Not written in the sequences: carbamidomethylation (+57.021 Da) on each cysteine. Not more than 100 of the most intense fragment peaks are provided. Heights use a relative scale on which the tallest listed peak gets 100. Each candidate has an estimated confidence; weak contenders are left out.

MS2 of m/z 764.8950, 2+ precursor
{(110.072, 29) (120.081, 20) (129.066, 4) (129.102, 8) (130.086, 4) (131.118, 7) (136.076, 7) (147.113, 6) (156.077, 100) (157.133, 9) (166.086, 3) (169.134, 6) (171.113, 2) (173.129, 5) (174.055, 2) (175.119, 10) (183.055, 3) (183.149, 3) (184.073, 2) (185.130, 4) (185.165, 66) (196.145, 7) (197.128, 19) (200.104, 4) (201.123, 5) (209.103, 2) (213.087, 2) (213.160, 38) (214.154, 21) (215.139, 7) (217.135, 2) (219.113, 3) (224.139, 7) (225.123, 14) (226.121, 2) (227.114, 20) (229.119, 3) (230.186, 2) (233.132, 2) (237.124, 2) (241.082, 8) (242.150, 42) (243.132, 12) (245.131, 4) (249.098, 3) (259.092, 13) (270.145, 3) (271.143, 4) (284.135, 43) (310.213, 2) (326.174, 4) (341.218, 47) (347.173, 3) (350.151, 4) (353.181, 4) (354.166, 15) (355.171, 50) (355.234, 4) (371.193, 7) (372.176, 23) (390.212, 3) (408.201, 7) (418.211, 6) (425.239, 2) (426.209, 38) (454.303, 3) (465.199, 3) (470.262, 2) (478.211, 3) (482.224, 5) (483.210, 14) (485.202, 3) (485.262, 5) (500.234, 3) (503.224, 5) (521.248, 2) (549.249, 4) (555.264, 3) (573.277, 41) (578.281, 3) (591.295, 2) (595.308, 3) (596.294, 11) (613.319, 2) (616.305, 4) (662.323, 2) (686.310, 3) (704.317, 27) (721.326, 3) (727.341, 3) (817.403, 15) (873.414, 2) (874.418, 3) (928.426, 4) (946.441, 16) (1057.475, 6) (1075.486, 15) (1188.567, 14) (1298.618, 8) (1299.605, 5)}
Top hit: VLQLEELMFAAGAH (secure, 99%)
PTMs: none; Formula: C69H109N17O20S; Theoretical neutral mass: 1527.7755 Da; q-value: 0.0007; Observed mass: 1527.775 Da; Termini: one end was not made by the enzyme
Fragment matches: imm. H = 110.072, imm. F = 120.081, int(AG) = 129.066, y1+ = 156.077, a2+ = 185.165, int(AAG) = 200.104, y2-H2O+ = 209.103, b2+ = 213.160, int(LQ-CO) = 214.154, int(LE-CO) = 215.139, int(LM-CO) = 217.135, int(FA) = 219.113, int(LE-H2O) = 225.123, y2+ = 227.114, int(EE-H2O) = 241.082, int(LQ) = 242.150, int(LE) = 243.132, int(LM) = 245.131, int(EE) = 259.092, y3+ = 284.135, b3+ = 341.218, int(FAAG) = 347.173, int(MFA) = 350.151, int(QLE-H2O) = 353.181, int(LEE-H2O) = 354.166, y4+ = 355.171, int(LQL) = 355.234, int(QLE) = 371.193, int(LEE) = 372.176, y5+ = 426.209, b4+ = 454.303, int(LEEL) = 485.262, int(QLEE) = 500.234, y6+ = 573.277, y7+ = 704.317, y8+ = 817.403, y9-H2O+ = 928.426, y9+ = 946.441, y10-H2O+ = 1057.475, y10+ = 1075.486, y11+ = 1188.567, y12-H2O+ = 1298.618, y12-NH3+ = 1299.605

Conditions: The study covers Spodoptera frugiperda and Trichoplusia ni. Conditions of this sample: strain: Sf21; material: cells; extract: tryptic peptides, high pH reversed-phase prefractionated; method: MaxQuant Andromeda peak list, HCD FTMS. Cleavage enzyme: trypsin. Multiply charged fragments may be listed at their singly charged m/z, since the data were charge-deconvoluted.